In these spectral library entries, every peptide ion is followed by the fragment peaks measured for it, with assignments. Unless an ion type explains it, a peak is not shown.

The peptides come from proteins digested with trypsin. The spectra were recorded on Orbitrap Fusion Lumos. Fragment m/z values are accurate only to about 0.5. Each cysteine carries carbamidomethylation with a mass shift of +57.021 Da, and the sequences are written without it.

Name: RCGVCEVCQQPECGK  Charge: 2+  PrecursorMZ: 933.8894
-----
129.12: 2295 (a1 or y1-H2O)
147.10: 1224 (y1)
186.04: 423 (y2-H2O)
204.18: 1633 (y2)
300.08: 679 (b2-NH3)
346.19: 815 (a3 or y3-H2O)
364.18: 7495 (y3)
445.39: 1521 (a4)
590.25: 10000 (y5)
591.33: 701 (y5 M+1)
700.28: 1818 (y6-H2O)
762.10: 3420 (b6)
829.30: 285 (y7-NH3)
844.32: 459 (b7-NH3)
861.41: 2537 (b7)
1132.41: 404 (b9-NH3)
1277.50: 682 (b10)
1503.49: 269 (b12)
-----
Confidence: 0.99

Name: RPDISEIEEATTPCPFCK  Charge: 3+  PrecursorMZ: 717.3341
-----
120.05: 2291 (immonium F)
129.13: 1871 (a1 or y1-H2O)
130.06: 2070 (y1-NH3)
147.26: 2695 (y1)
185.20: 2830 (b3++)
236.04: 378 (b2-H2O)
254.09: 1163 (b2)
307.16: 3323 (y2)
369.31: 2297 (b3)
454.05: 1266 (y3)
455.19: 1362 (y7++)
470.79: 1902 (b8++)
482.36: 2435 (b4)
535.68: 1558 (b9++)
551.24: 10000 (y4)
552.29: 3635 (y4 M+1)
569.36: 2246 (b5)
698.30: 7739 (b6)
699.33: 3857 (b6 M+1)
808.28: 7881 (y6)
811.36: 4910 (b7)
891.85: 4250 (y15++)
940.42: 3547 (b8)
941.43: 2262 (b8 M+1)
1010.31: 562 (y8)
-----
Confidence: 0.99

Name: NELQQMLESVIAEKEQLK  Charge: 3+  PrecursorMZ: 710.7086
-----
104.06: 320 (immonium M)
129.15: 2057 (y1-H2O)
147.19: 1136 (y1)
216.09: 7095 (a2)
226.05: 3848 (b2-H2O)
242.15: 2191 (y2-H2O)
244.09: 10000 (b2)
260.16: 1897 (y2)
357.23: 4434 (b3)
370.18: 3240 (y3-H2O)
388.23: 2356 (y3)
499.24: 1151 (y4-H2O)
517.32: 1997 (y4)
529.48: 734 (y9++)
572.69: 1774 (y10++)
613.40: 1647 (b5)
628.36: 1161 (y5-NH3 or y11-H2O++)
637.41: 903 (y11++)
645.32: 2695 (y5)
693.91: 2123 (y12++)
744.27: 837 (b6)
750.43: 674 (y13-H2O++)
759.52: 1786 (y13++)
774.43: 2318 (y6)
823.48: 1893 (y14++)
845.41: 5449 (y7)
878.62: 5259 (y15-H2O++)
887.42: 1433 (y15++)
943.89: 486 (y16++)
958.48: 3335 (y8)
959.32: 640 (y8 M+1)
1273.74: 269 (y11)
1386.66: 262 (y12)
-----
Confidence: 0.99

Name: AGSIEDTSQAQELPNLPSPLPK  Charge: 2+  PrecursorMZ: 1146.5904
-----
101.20: 297 (a2)
147.11: 357 (y1)
198.05: 948 (b3-H2O)
216.16: 794 (b3)
226.19: 967 (y2-H2O)
244.18: 6030 (y2)
301.13: 1398 (a4)
311.14: 2059 (b4-H2O)
329.13: 1842 (b4)
440.27: 1002 (b5-H2O)
454.16: 3474 (y4)
455.22: 951 (y4 M+1)
541.42: 1039 (y5)
573.16: 634 (b6)
638.37: 10000 (y6)
639.26: 4211 (y6 M+1)
743.14: 939 (b8-H2O)
751.27: 1508 (y7)
861.31: 321 (a9)
865.52: 475 (y8)
871.27: 582 (b9-H2O)
943.36: 269 (b10-NH3)
962.51: 3853 (y9)
963.50: 2417 (y9 M+1)
1315.60: 250 (y12-NH3)
1316.77: 214 (y12-NH3 M+1)
1403.78: 296 (y13)
1404.68: 311 (y13 M+1)
-----
Confidence: 0.99

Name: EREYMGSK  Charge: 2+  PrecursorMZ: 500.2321
-----
104.11: 1838 (immonium M)
129.18: 7223 (y1-H2O)
147.15: 6785 (y1)
216.16: 1043 (y2-H2O)
234.12: 1348 (y2)
286.08: 2476 (b2)
291.15: 4049 (y3)
387.12: 1008 (a3)
415.13: 1446 (b3)
422.17: 2360 (y4)
491.23: 10000 (precursor-H2O++)
561.13: 468 (b4-NH3)
578.37: 3219 (b4)
681.28: 2013 (a5)
692.16: 442 (b5-NH3)
709.20: 967 (b5)
748.21: 2042 (b6-H2O)
766.22: 5011 (b6)
767.15: 1020 (b6 M+1)
835.26: 2693 (b7-H2O)
853.37: 4577 (b7)
-----
Confidence: 0.99

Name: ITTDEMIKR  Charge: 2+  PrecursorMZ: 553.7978
-----
175.08: 2208 (y1)
187.17: 4600 (a2)
197.18: 1444 (b2-H2O)
215.18: 2861 (b2)
298.18: 704 (b3-H2O)
303.20: 1043 (y2)
338.67: 526 (y5++)
396.26: 962 (y6++)
416.25: 1072 (y3)
437.76: 1459 (y7-H2O++)
446.77: 3418 (y7++)
497.22: 5908 (y8++)
547.35: 2155 (y4)
663.28: 308 (a6)
676.30: 3918 (y5)
677.16: 202 (y5 M+1)
773.33: 228 (y6-H2O)
791.44: 4871 (y6)
792.40: 347 (y6 M+1)
874.42: 428 (y7-H2O)
892.41: 10000 (y7)
893.55: 311 (y7 M+1)
993.49: 2174 (y8)
-----
Confidence: 0.99